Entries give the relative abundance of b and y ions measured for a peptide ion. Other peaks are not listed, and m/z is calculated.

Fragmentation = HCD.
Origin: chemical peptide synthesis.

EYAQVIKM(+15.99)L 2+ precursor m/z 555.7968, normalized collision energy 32
132.102 ... 7 [y1]
279.137 ... 67 [y2]
293.113 ... 39 [b2]
364.150 ... 8 [b3]
407.232 ... 100 [y3]
492.209 ... 11 [b4]
520.316 ... 60 [y4]
591.277 ... 11 [b5]
619.385 ... 47 [y5]
704.361 ... 5 [b6]
747.443 ... 13 [y6]
818.480 ... 30 [y7]
979.492 ... 2 [b8]

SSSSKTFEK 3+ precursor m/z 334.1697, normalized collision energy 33
147.113 ... 100 [y1]
175.071 ... 37 [b2]
276.155 ... 37 [y2]
326.687 ... 6 [y5++]
370.203 ... 18 [y6++]
413.719 ... 10 [y7++]
423.224 ... 42 [y3]
524.271 ... 77 [y4]
652.366 ... 18 [y5]
739.398 ... 19 [y6]
826.430 ... 5 [y7]

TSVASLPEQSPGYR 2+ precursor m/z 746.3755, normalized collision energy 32
175.119 ... 4 [y1]
189.087 ... 4 [b2]
288.155 ... 6 [b3]
359.193 ... 3 [b4]
446.225 ... 1 [b5]
467.225 ... 6 [y8++]
492.257 ... 6 [y4]
579.289 ... 5 [y5]
707.347 ... 6 [y6]
836.390 ... 3 [y7]
933.442 ... 100 [y8]
1046.526 ... 10 [y9]
1133.559 ... 17 [y10]
1204.596 ... 11 [y11]
1303.664 ... 1 [y12]

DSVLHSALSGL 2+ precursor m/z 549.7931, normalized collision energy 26
132.102 ... 59 [y1]
189.123 ... 100 [y2]
203.066 ... 7 [b2]
276.155 ... 58 [y3]
302.135 ... 5 [b3]
355.677 ... 2 [b7++]
389.239 ... 6 [y4]
412.219 ... 4 [b8++]
415.219 ... 1 [b4]
448.764 ... 2 [y9++]
455.735 ... 6 [b9++]
460.277 ... 1 [y5]
484.246 ... 7 [b10++]
492.280 ... 1 [y10++]
547.309 ... 1 [y6]
552.278 ... 12 [b5]
639.310 ... 10 [b6]
684.367 ... 5 [y7]
710.347 ... 37 [b7]
797.452 ... 11 [y8]
823.431 ... 77 [b8]
896.520 ... 5 [y9]
910.463 ... 42 [b9]
967.484 ... 28 [b10]

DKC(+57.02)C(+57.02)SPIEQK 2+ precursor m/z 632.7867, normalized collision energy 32
147.113 ... 100 [y1]
244.129 ... 39 [b2]
326.115 ... 37 [b5++]
404.160 ... 19 [b3]
404.214 ... 23 [y3]
614.351 ... 38 [y5]
701.383 ... 44 [y6]
861.413 ... 29 [y7]
1021.444 ... 24 [y8]

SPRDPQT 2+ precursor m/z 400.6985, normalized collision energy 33
120.066 ... 27 [y1]
185.092 ... 17 [b2]
228.614 ... 48 [b4++]
277.140 ... 7 [b5++]
341.193 ... 14 [b3]
345.177 ... 3 [y3]
456.220 ... 100 [b4]
553.273 ... 15 [b5]
681.331 ... 12 [b6]

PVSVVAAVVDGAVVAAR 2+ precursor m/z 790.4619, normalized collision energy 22
175.119 ... 15 [y1]
197.128 ... 16 [b2]
246.156 ... 12 [y2]
284.160 ... 16 [b3]
317.193 ... 30 [y3]
383.229 ... 40 [b4]
416.262 ... 27 [y4]
482.297 ... 65 [b5]
515.330 ... 13 [y5]
553.334 ... 54 [b6]
586.367 ... 7 [y6]
624.372 ... 58 [b7]
643.389 ... 36 [y7]
723.440 ... 61 [b8]
758.416 ... 62 [y8]
822.508 ... 33 [b9]
857.484 ... 100 [y9]
937.535 ... 27 [b10]
956.552 ... 54 [y10]
994.557 ... 6 [b11]
1027.589 ... 69 [y11]
1065.594 ... 7 [b12]
1098.627 ... 76 [y12]
1164.662 ... 8 [b13]
1197.695 ... 24 [y13]
1263.731 ... 10 [b14]
1334.768 ... 6 [b15]
1383.795 ... 17 [y15]

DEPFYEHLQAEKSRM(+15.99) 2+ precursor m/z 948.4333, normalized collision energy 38
166.053 ... 68 [y1]
245.077 ... 100 [b2]
322.154 ... 10 [y2]
342.130 ... 95 [b3]
409.186 ... 32 [y3]
489.198 ... 28 [b4]
558.285 ... 21 [y9++]
652.261 ... 11 [b5]
666.324 ... 14 [y5]
737.361 ... 18 [y6]
826.398 ... 10 [y13++]
865.420 ... 32 [y7]
918.363 ... 18 [b7]
978.504 ... 34 [y8]
1031.447 ... 17 [b8]
1115.563 ... 19 [y9]

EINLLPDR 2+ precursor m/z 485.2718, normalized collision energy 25
175.119 ... 6 [y1]
243.134 ... 11 [b2]
250.645 ... 1 [y4++]
290.146 ... 1 [y2]
307.187 ... 1 [y5++]
357.177 ... 12 [b3]
364.208 ... 3 [y6++]
387.199 ... 100 [y3]
420.751 ... 1 [y7++]
470.261 ... 8 [b4]
500.283 ... 59 [y4]
583.345 ... 1 [b5]
613.367 ... 18 [y5]
727.410 ... 53 [y6]
840.494 ... 1 [y7]